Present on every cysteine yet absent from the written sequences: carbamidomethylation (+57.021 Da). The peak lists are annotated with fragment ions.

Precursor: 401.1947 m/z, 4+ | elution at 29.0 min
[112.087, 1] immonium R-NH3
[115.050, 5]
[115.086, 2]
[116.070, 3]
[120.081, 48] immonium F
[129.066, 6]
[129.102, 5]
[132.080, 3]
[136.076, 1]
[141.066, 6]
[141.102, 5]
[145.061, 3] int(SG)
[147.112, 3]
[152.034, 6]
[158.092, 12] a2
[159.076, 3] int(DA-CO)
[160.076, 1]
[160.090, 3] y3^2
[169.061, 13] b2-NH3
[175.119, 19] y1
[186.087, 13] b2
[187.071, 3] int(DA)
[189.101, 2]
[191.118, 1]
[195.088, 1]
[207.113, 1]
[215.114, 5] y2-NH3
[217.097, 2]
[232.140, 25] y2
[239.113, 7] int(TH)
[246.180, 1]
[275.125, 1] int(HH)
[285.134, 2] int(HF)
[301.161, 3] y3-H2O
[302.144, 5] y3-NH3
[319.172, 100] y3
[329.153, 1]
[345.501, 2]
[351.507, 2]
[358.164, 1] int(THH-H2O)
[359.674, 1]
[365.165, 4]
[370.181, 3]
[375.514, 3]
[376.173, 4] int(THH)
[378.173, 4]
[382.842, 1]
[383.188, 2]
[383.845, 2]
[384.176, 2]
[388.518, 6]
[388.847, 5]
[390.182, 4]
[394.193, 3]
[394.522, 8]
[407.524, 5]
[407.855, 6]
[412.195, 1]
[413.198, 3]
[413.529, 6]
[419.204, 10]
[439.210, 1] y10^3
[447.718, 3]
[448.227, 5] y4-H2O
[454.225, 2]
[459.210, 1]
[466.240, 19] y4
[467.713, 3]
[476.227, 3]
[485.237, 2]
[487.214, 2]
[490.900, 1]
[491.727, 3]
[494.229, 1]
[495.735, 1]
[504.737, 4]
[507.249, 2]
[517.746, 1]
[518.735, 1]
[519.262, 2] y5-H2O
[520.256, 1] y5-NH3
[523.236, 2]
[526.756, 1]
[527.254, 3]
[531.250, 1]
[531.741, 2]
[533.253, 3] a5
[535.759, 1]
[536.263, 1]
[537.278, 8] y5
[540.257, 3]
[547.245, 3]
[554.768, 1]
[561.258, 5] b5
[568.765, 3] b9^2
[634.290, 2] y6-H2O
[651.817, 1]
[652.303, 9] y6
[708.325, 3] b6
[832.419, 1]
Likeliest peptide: GQTHHFK(+114.04)DAFSGR (near certain, 99%)
Elemental formula: C69H100N24O21 | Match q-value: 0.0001 | Protein's organism: Mus musculus | Precursor neutral mass: 1600.750 Da | Residues the ladder does not order: G1-Q2

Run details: Organism(s): Mus musculus. Sample details: material: macrophages; treatment: lipopolysaccharide; extract: K-ε-GG ubiquitin remnant peptide enrichment. The digesting enzyme was trypsin. For these measurements the instrument was Q Exactive and fragmentation was done by HCD.